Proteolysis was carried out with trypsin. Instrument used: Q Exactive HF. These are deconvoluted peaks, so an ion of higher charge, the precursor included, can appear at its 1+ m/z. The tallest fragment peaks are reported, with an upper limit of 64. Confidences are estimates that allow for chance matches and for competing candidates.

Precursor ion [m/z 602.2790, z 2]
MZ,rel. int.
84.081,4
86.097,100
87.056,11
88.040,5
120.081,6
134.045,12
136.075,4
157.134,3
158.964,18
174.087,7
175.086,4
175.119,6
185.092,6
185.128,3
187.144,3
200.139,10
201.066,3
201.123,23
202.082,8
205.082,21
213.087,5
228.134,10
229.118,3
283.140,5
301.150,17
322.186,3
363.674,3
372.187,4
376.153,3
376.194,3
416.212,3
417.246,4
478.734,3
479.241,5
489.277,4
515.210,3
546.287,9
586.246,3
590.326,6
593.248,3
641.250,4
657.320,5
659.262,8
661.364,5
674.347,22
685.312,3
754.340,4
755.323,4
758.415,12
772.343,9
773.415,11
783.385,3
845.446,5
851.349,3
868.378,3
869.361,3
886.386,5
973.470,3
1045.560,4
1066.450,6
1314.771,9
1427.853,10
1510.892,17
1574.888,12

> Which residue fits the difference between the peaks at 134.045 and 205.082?
Delta = 71.037; match: alanine (A) (residue mass 71.037).

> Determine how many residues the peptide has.
Number of residues: 12.

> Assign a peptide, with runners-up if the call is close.
  NSVADDGINIAD (99%)

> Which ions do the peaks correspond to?
86.097 → imm L/I
87.056 → a1
88.040 → imm D
134.045 → y1
157.134 → int IA-CO
174.087 → a2
185.128 → int IA
200.139 → int IN-CO
202.082 → b2
205.082 → y2
228.134 → int IN
283.140 → b3-H2O
301.150 → b3
372.187 → b4
641.250 → b7-H2O
659.262 → b7
754.340 → b8-H2O
755.323 → b8-NH3
772.343 → b8
868.378 → b9-H2O
869.361 → b9-NH3
886.386 → b9

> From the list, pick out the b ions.
b2, b3, b4, b7, b8 and b9.